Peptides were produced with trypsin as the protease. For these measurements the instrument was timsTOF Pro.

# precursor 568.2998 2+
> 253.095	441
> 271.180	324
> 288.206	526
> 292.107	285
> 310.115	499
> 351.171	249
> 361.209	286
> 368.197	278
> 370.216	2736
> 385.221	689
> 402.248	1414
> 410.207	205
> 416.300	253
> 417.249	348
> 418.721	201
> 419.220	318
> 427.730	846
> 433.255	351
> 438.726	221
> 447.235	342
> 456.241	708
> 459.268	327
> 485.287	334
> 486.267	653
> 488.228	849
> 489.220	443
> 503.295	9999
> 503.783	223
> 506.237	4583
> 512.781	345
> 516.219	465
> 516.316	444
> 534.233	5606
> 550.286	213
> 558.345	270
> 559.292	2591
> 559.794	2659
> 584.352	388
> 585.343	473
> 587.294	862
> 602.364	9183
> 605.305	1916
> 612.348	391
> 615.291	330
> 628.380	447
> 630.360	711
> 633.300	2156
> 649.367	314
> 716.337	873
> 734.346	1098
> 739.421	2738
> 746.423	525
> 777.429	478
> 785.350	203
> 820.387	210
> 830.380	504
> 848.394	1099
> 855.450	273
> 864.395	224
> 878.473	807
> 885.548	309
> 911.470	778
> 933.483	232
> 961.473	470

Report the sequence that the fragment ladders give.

The precursor appears at m/z 568.2998 with charge 2+; its neutral mass is 1134.585 Da.

Here is the y series, read from the C-terminus and starting from water plus a proton (19.018):
y2 288.206: +269.188 = a mass that would fit L/I + R
y3 402.248: +114.042 = N
y4 503.295: +101.047 = T
y5 602.364: +99.069 = V
y6 739.421: +137.057 = H
y8 911.470: +172.049 = a mass that would fit D + G
What remains between the final y ion and the whole peptide (MH+)? 224.12 = a gap that this step does not resolve

Beginning at a proton (1.007), read the b ions from the N-terminus:
b? 534.233: +533.226 = a gap that this step does not resolve
b? 633.300: +99.067 = V
b? 734.346: +101.046 = T
b? 848.394: +114.048 = N
b? 961.473: +113.079 = L/I
Going from the last b ion to the whole peptide (MH+ minus water): 156.11 = R

What the steps support is <224.12><172.049>HVTNLR; they leave the rest open. L is written for L/I.

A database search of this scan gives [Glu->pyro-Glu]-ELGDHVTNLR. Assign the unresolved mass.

The gap of 224.12 is [Glu->pyro-Glu]-EL, calculated 224.116.
The gap of 172.049 is GD, calculated 172.048.
Its calculated mass is 1134.578 Da, and the precursor gives 1134.585.

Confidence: 90%
Fragment assignments:
503.295 → y4
602.364 → y5
534.233 → b5
506.237 → a5
739.421 → y6
370.216 → y6²⁺
559.794 → precursor-H2O²⁺ iso1
559.292 → precursor-H2O²⁺
633.300 → b6
605.305 → a6
402.248 → y3
848.394 → b8
734.346 → b7
716.337 → b7-H2O
427.730 → y7²⁺
911.470 → y8
456.241 → y8²⁺
385.221 → y3-NH3
486.267 → y4-NH3
288.206 → y2
830.380 → b8-H2O
310.115 → int(GDH)
585.343 → y5-NH3
961.473 → b9
516.219 → b5-H2O
253.095 → int(DH)
584.352 → y5-H2O
512.781 → y9²⁺
447.235 → y8-H2O²⁺
485.287 → y4-H2O
615.291 → b6-H2O
271.180 → y2-NH3
419.220 → y7-NH3²⁺
361.209 → y6-H2O²⁺
933.483 → a9
503.783 → y9-H2O²⁺
418.721 → y7-H2O²⁺